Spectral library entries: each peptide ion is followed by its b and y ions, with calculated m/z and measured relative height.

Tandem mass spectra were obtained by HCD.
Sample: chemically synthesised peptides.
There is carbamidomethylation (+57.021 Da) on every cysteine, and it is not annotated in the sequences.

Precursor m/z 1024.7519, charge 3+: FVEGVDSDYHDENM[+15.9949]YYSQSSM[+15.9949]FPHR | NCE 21
moz 175.119, rel 30, label y1
moz 247.144, rel 63, label b2
moz 312.178, rel 7, label y2
moz 376.187, rel 23, label b3
moz 409.231, rel 54, label y3
moz 433.208, rel 21, label b4
moz 503.232, rel 5, label y8 2+
moz 532.277, rel 26, label b5
moz 546.748, rel 16, label y9 2+
moz 556.299, rel 25, label y4
moz 628.280, rel 14, label y10 2+
moz 647.304, rel 21, label b6
moz 703.334, rel 9, label y5
moz 709.812, rel 11, label y11 2+
moz 754.302, rel 5, label b13 2+
moz 783.329, rel 7, label y12 2+
moz 790.366, rel 28, label y6
moz 827.820, rel 30, label b14 2+
moz 840.351, rel 11, label y13 2+
moz 849.362, rel 14, label b8
moz 877.398, rel 51, label y7
moz 904.872, rel 9, label y14 2+
moz 909.352, rel 32, label b15 2+
moz 962.385, rel 19, label y15 2+
moz 990.883, rel 40, label b16 2+
moz 1005.457, rel 28, label y8
moz 1012.426, rel 5, label b9
moz 1030.915, rel 19, label y16 2+
moz 1034.399, rel 12, label b17 2+
moz 1092.489, rel 61, label y9
moz 1098.429, rel 18, label b18 2+
moz 1112.447, rel 32, label y17 2+
moz 1141.945, rel 12, label b19 2+
moz 1169.960, rel 12, label y18 2+
moz 1213.476, rel 39, label y19 2+
moz 1255.552, rel 28, label y10
moz 1258.978, rel 7, label b21 2+
moz 1270.990, rel 100, label y20 2+
moz 1320.524, rel 14, label y21 2+
moz 1332.512, rel 7, label b22 2+
moz 1349.034, rel 56, label y22 2+
moz 1413.556, rel 79, label y23 2+
moz 1418.616, rel 7, label y11
moz 1449.568, rel 11, label b24 2+
moz 1507.597, rel 7, label b13
moz 1980.759, rel 7, label b16

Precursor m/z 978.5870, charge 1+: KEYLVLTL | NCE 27
moz 233.150, rel 2, label y2
moz 258.145, rel 7, label b2
moz 346.234, rel 2, label y3
moz 421.208, rel 7, label b3
moz 534.292, rel 29, label b4
moz 633.361, rel 89, label b5
moz 721.449, rel 3, label y6
moz 746.445, rel 100, label b6
moz 847.492, rel 85, label b7

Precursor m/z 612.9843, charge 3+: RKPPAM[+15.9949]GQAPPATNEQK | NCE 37
moz 147.113, rel 8, label y1
moz 275.171, rel 8, label y2
moz 275.677, rel 4, label b5 2+
moz 285.203, rel 11, label b2
moz 349.194, rel 8, label b6 2+
moz 377.705, rel 4, label b7 2+
moz 382.256, rel 3, label b3
moz 394.201, rel 21, label y7 2+
moz 404.214, rel 3, label y3
moz 441.734, rel 23, label b8 2+
moz 442.727, rel 59, label y8 2+
moz 477.253, rel 23, label b9 2+
moz 479.309, rel 1, label b4
moz 518.257, rel 10, label y4
moz 525.779, rel 5, label b10 2+
moz 550.346, rel 10, label b5
moz 609.824, rel 4, label b12 2+
moz 619.305, rel 16, label y5
moz 660.348, rel 1, label b13 2+
moz 690.342, rel 12, label y6
moz 697.381, rel 4, label b6
moz 754.403, rel 4, label b7
moz 787.394, rel 68, label y7
moz 882.461, rel 6, label b8
moz 884.447, rel 100, label y8
moz 953.499, rel 17, label b9
moz 955.484, rel 16, label y9
moz 1140.564, rel 2, label y11

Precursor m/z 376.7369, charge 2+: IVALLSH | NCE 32
moz 156.077, rel 98, label y1
moz 213.160, rel 23, label b2
moz 243.109, rel 100, label y2
moz 284.197, rel 13, label b3
moz 356.193, rel 31, label y3
moz 397.281, rel 1, label b4
moz 469.277, rel 14, label y4
moz 540.314, rel 42, label y5
moz 639.382, rel 10, label y6

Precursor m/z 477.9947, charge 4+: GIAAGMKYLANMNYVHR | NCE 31
moz 156.593, rel 6, label y2 2+
moz 171.113, rel 70, label b2
moz 175.119, rel 57, label y1
moz 206.127, rel 4, label y3 2+
moz 242.150, rel 27, label b3
moz 287.658, rel 10, label y4 2+
moz 312.178, rel 63, label y2
moz 313.187, rel 12, label b4
moz 344.680, rel 9, label y5 2+
moz 410.200, rel 15, label y6 2+
moz 411.246, rel 79, label y3
moz 467.222, rel 12, label y7 2+
moz 501.249, rel 1, label b6
moz 502.740, rel 10, label y8 2+
moz 532.931, rel 4, label y13 3+
moz 545.789, rel 2, label b11 2+
moz 556.610, rel 7, label y14 3+
moz 559.282, rel 5, label y9 2+
moz 574.310, rel 87, label y4
moz 580.289, rel 7, label y15 3+
moz 640.814, rel 5, label y10 2+
moz 688.353, rel 100, label y5
moz 704.861, rel 14, label y11 2+
moz 770.382, rel 1, label y12 2+
moz 792.407, rel 5, label b8
moz 798.892, rel 12, label y13 2+
moz 799.397, rel 13, label b15 2+
moz 819.393, rel 31, label y6
moz 834.411, rel 6, label y14 2+
moz 933.436, rel 19, label y7
moz 1004.473, rel 15, label y8
moz 1117.557, rel 8, label y9
moz 1280.620, rel 7, label y10

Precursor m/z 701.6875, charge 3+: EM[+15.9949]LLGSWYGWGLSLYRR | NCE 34
moz 175.119, rel 13, label y1
moz 277.085, rel 15, label b2
moz 390.169, rel 6, label b3
moz 525.796, rel 2, label y8 2+
moz 554.307, rel 9, label y9 2+
moz 635.838, rel 8, label y10 2+
moz 728.878, rel 11, label y11 2+
moz 772.394, rel 13, label y12 2+
moz 800.905, rel 100, label y13 2+
moz 857.447, rel 41, label y14 2+
moz 864.505, rel 2, label y7
moz 913.989, rel 38, label y15 2+
moz 1107.606, rel 3, label y9

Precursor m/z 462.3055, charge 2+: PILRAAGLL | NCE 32
moz 132.102, rel 40, label y1
moz 211.144, rel 13, label b2
moz 240.668, rel 2, label b4 2+
moz 245.186, rel 7, label y2
moz 276.187, rel 2, label b5 2+
moz 311.705, rel 3, label b6 2+
moz 340.216, rel 15, label b7 2+
moz 396.758, rel 2, label b8 2+
moz 480.329, rel 7, label b4
moz 551.366, rel 4, label b5
moz 600.383, rel 13, label y6
moz 622.404, rel 7, label b6
moz 679.425, rel 100, label b7
moz 713.467, rel 85, label y7
moz 792.509, rel 47, label b8
moz 826.551, rel 43, label y8

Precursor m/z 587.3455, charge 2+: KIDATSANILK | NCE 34
moz 147.113, rel 33, label y1
moz 242.186, rel 16, label b2
moz 260.197, rel 33, label y2
moz 357.213, rel 11, label b3
moz 373.281, rel 11, label y3
moz 401.209, rel 5, label b8 2+
moz 428.250, rel 5, label b4
moz 457.751, rel 3, label b9 2+
moz 487.324, rel 13, label y4
moz 529.298, rel 5, label b5
moz 558.361, rel 8, label y5
moz 616.330, rel 7, label b6
moz 645.393, rel 15, label y6
moz 687.367, rel 15, label b7
moz 746.441, rel 21, label y7
moz 801.410, rel 52, label b8
moz 817.478, rel 30, label y8
moz 914.494, rel 31, label b9
moz 932.505, rel 100, label y9
moz 1027.578, rel 7, label b10
moz 1045.589, rel 38, label y10

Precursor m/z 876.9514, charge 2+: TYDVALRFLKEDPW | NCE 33
moz 205.097, rel 9, label y1
moz 265.118, rel 6, label b2
moz 302.150, rel 100, label y2
moz 380.145, rel 18, label b3
moz 417.177, rel 9, label y3
moz 479.214, rel 2, label b4
moz 550.251, rel 2, label b5
moz 668.867, rel 3, label b11 2+
moz 674.314, rel 4, label y5
moz 687.382, rel 3, label y11 2+
moz 726.380, rel 9, label b12 2+
moz 774.906, rel 3, label b13 2+
moz 819.436, rel 4, label b7
moz 966.504, rel 2, label b8
moz 1079.588, rel 6, label b9
moz 1090.568, rel 2, label y8
moz 1203.652, rel 2, label y9
moz 1207.683, rel 8, label b10
moz 1274.689, rel 4, label y10
moz 1336.726, rel 6, label b11
moz 1373.758, rel 1, label y11
moz 1451.753, rel 31, label b12
moz 1488.785, rel 3, label y12

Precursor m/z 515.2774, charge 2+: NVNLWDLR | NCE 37
moz 175.119, rel 18, label y1
moz 214.119, rel 24, label b2
moz 288.203, rel 100, label y2
moz 328.162, rel 9, label b3
moz 403.230, rel 12, label y3
moz 441.246, rel 1, label b4
moz 589.309, rel 19, label y4
moz 702.393, rel 16, label y5
moz 816.436, rel 58, label y6
moz 915.505, rel 2, label y7